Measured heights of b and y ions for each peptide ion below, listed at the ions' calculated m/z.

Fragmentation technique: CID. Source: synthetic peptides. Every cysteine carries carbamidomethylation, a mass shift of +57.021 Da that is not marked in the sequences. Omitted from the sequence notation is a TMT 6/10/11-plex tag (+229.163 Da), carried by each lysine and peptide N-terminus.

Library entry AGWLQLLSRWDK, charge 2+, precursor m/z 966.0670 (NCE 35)
301.207  2 (b1),
358.229  2 (b2),
376.276  50 (y1),
491.303  5 (y2),
517.303  2 (y6²⁺),
544.308  8 (b3),
627.880  6 (b9²⁺),
657.392  10 (b4),
677.382  10 (y3),
694.417  4 (y9²⁺),
778.433  100 (b11²⁺),
785.451  12 (b5),
787.456  14 (y10²⁺),
815.967  9 (y11²⁺),
833.483  3 (y4),
898.535  11 (b6),
920.515  10 (y5),
1011.619  6 (b7),
1033.599  7 (y6),
1098.651  7 (b8),
1146.683  8 (y7),
1254.752  7 (b9),
1274.742  7 (y8),
1387.826  7 (y9),
1440.831  4 (b10),
1555.858  76 (b11),
1573.905  8 (y10),
1630.927  4 (y11)

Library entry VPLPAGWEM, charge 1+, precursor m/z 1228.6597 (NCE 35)
426.291  3 (b2),
522.202  1 (y4),
539.375  28 (b3),
636.428  1 (b4),
690.292  74 (y6),
707.465  11 (b5),
764.487  8 (b6),
803.376  4 (y7),
900.428  100 (y8),
950.566  67 (b7),
1079.609  46 (b8)

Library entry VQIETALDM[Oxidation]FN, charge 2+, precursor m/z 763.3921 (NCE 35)
280.129  13 (y2),
329.239  10 (b1),
427.165  14 (y3),
457.297  10 (b2),
542.192  44 (y4),
570.381  19 (b3),
655.276  49 (y5),
699.424  84 (b4),
726.313  29 (y6),
800.472  30 (b5),
827.360  24 (y7),
871.509  56 (b6),
956.403  13 (y8),
984.593  100 (b7),
1069.487  6 (y9),
1099.620  24 (b8),
1197.546  6 (y10),
1246.655  27 (b9),
1393.724  2 (b10)

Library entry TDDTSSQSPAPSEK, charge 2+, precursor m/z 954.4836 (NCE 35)
331.218  2 (b1),
376.276  29 (y1),
446.245  56 (b2),
472.766  5 (y7²⁺),
505.318  5 (y2),
561.272  97 (b3),
580.311  1 (y9²⁺),
592.350  7 (y3),
662.319  13 (b4),
689.403  100 (y4),
731.865  4 (y12²⁺),
749.352  16 (b5),
760.440  12 (y5),
789.378  3 (y13²⁺),
836.383  17 (b6),
857.493  99 (y6),
944.525  50 (y7),
964.442  18 (b7),
1051.474  37 (b8),
1148.527  3 (b9),
1159.616  15 (y9),
1219.564  62 (b10),
1246.648  21 (y10),
1347.695  78 (y11),
1403.649  4 (b12),
1462.722  29 (y12),
1532.691  15 (b13),
1577.749  4 (y13)

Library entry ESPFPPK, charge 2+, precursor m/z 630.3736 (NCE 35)
359.213  39 (b1),
376.276  44 (y1),
446.245  56 (b2),
451.271  1 (y6²⁺),
473.328  20 (y2),
543.298  3 (b3),
570.381  100 (y3),
690.366  62 (b4),
717.450  13 (y4),
787.419  4 (b5),
814.502  43 (y5),
884.472  2 (b6),
901.534  31 (y6)

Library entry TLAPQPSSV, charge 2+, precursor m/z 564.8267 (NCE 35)
205.118  3 (y2),
389.203  74 (y4),
444.302  3 (b2),
515.339  37 (b3),
517.262  1 (y5),
614.314  25 (y6),
685.352  3 (y7),
740.450  100 (b5),
924.535  7 (b7)

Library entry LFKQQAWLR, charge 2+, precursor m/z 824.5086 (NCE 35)
288.203  3 (y2),
343.254  24 (b1),
474.282  11 (y3),
490.323  11 (b2),
545.319  11 (y4),
552.352  24 (b5²⁺),
579.851  5 (y7²⁺),
587.871  49 (b6²⁺),
653.385  38 (y8²⁺),
673.378  24 (y5),
680.911  100 (b7²⁺),
737.453  89 (b8²⁺),
801.437  38 (y6),
847.581  16 (b3),
975.639  14 (b4),
1103.698  19 (b5),
1158.694  24 (y7),
1174.735  22 (b6),
1305.763  51 (y8),
1360.814  30 (b7),
1473.898  59 (b8)